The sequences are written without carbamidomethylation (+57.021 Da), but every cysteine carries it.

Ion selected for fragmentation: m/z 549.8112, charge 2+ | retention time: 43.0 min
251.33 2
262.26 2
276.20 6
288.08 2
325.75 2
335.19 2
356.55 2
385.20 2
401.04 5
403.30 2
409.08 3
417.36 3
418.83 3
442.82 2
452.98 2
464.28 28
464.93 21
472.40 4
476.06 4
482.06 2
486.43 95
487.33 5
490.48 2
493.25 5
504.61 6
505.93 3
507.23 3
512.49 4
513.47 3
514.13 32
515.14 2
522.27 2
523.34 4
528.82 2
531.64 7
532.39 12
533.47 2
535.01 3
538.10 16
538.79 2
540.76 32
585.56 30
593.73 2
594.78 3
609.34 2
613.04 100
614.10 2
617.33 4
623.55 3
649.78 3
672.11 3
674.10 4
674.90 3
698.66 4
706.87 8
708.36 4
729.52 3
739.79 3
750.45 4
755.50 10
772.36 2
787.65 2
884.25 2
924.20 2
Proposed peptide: [Acetyl]-ATEGLVPITR
Confidence in the match: 99%
PTMs: acetylation on the N-terminus
Bond coverage: 5 of 9
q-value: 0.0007
Measured neutral mass: 1097.608 Da
Order not shown by the fragments: A1-E3, P7-I8, T9-R10
Peak identities:
276.20	y2
401.04	b4
486.43	y4
487.33	y4 iso1
514.13	b5
515.14	b5 iso1
540.76	precursor-H2O(2+)
585.56	y5
755.50	y7

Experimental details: Source species: Oryza sativa. Conditions of this sample: material: undifferentiated cultured cells; extract: tryptic digest; fraction: SCX flow-through. Cleaved with trypsin. Instrument: LTQ Orbitrap, CID. Low-resolution MS/MS; allow 0.5 m/z on fragment masses.